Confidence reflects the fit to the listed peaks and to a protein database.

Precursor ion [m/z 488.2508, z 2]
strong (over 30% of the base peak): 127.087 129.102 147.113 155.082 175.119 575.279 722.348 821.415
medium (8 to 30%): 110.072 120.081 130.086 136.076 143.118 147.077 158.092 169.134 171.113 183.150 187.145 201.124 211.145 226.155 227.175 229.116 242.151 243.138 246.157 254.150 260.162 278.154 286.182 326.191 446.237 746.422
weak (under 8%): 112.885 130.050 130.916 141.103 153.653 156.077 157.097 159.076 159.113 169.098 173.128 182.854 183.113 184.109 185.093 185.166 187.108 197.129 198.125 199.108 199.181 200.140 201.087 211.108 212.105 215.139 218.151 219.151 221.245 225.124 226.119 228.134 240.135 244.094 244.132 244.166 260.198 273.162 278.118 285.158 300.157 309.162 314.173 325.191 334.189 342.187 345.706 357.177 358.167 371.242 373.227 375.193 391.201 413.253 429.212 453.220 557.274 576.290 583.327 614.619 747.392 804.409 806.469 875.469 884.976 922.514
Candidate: GPVFEAEAR (confidence 90%)
Formula: C43H66N12O14; Theoretical neutral mass: 974.4821 Da; Precursor mass error: +5.0 ppm; Explained intensity: 44%; Bond coverage: 6 of 8; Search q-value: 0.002; Observed mass: 974.487 Da; Residues whose order the peaks leave open: G1-P2, A6-E7
Peak labels:
* 120.081 = imm(F)
* 127.087 = a2
* 155.082 = b2
* 158.092 = y1-NH3
* 169.134 = internal PV-CO
* 175.119 = y1
* 197.129 = internal PV
* 201.087 = internal EA
* 226.155 = a3
* 246.157 = y2
* 254.150 = b3
* 429.212 = y4-NH3
* 446.237 = y4
* 557.274 = y5-H2O
* 575.279 = y5
* 722.348 = y6
* 821.415 = y7

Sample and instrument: The analysed material came from Saccharomyces cerevisiae. The sample: material: affinity-purified protein complexes from cell lysate; medium: YPD rich medium; time: grown to OD600 1.0; extract: anti-FLAG or IgG bead affinity purification, on-bead trypsin digest. Cleavage enzyme: trypsin. Spectra from Q Exactive HF, fragmentation method HCD.